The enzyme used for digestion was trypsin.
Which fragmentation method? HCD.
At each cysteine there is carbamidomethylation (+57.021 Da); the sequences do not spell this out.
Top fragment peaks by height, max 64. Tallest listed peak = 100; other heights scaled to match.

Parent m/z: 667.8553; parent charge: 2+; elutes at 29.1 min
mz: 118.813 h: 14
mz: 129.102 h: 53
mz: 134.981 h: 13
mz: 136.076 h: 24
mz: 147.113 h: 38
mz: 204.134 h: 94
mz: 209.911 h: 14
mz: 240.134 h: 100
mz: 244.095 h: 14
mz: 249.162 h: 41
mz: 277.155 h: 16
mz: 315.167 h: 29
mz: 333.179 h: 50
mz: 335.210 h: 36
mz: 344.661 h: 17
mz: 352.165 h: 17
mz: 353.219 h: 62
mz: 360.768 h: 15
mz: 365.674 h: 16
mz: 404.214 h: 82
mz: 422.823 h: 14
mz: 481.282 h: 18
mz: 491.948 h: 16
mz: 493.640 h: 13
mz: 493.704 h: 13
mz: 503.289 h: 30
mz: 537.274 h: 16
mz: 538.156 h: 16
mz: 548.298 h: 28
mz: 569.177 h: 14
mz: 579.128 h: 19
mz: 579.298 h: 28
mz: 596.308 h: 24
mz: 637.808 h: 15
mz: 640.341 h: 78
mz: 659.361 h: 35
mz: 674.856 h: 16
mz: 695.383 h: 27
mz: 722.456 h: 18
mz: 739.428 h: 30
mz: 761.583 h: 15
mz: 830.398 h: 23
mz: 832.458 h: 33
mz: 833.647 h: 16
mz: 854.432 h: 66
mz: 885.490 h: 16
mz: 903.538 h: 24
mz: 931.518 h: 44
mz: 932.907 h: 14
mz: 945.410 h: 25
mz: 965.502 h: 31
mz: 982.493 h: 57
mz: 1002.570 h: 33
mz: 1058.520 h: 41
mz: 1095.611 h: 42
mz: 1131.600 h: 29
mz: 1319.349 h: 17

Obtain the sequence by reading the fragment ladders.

Taking the precursor at m/z 667.8553 with its charge of 2+, we get a neutral mass of 1333.696 Da.

Beginning at water plus a proton (19.018), read the y ions from the C-terminus:
y1 147.113: +128.095 = K
y2 204.134: +57.021 = G
y3 333.179: +129.045 = E
y4 404.214: +71.035 = A
y5 503.289: +99.075 = V
y6 640.341: +137.052 = H
y8 854.432: +214.091 = possibly D + V
y9 982.493: +128.061 = Q
Step from the last y ion to MH+: 352.21 = an unresolved gap

b ions: N-terminus first, starting mass one proton (1.007):
b(n) 240.134: +239.127 = an unresolved gap
b(n) 353.219: +113.085 = L/I
b(n) 481.282: +128.063 = Q
b(n) 596.308: +115.026 = D
b(n) 695.383: +99.075 = V
b(n) 931.518: +236.135 = possibly H + V
b(n) 1131.600: +200.082 = possibly A + E
Gap from the last b ion to MH+ - H2O: 185.09 = possibly A + N, or G + Q

What the steps support is <239.127>LQDVHVAEGK; they leave the rest open. Any L could be I.

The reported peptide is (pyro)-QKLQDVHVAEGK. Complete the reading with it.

239.127: (pyro)-QK, 239.127 by calculation
Peptide mass: 1333.699 Da (calculated).

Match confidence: 99%
Peak labels: 240.134 -> b2+ | 204.134 -> y2+ | 404.214 -> y4+ | 640.341 -> y6+ | 854.432 -> y8+ | 353.219 -> b3+ | 982.493 -> y9+ | 129.102 -> y1-H2O+ | 333.179 -> y3+ | 931.518 -> b8+ | 147.113 -> y1+ | 335.210 -> b3-H2O+ | 503.289 -> y5+ | 1131.600 -> b10+ | 315.167 -> y3-H2O+ | 548.298 -> y10++ | 695.383 -> b6+ | 596.308 -> b5+ | 481.282 -> b4+ | 352.165 -> internal DVH | 244.095 -> internal QD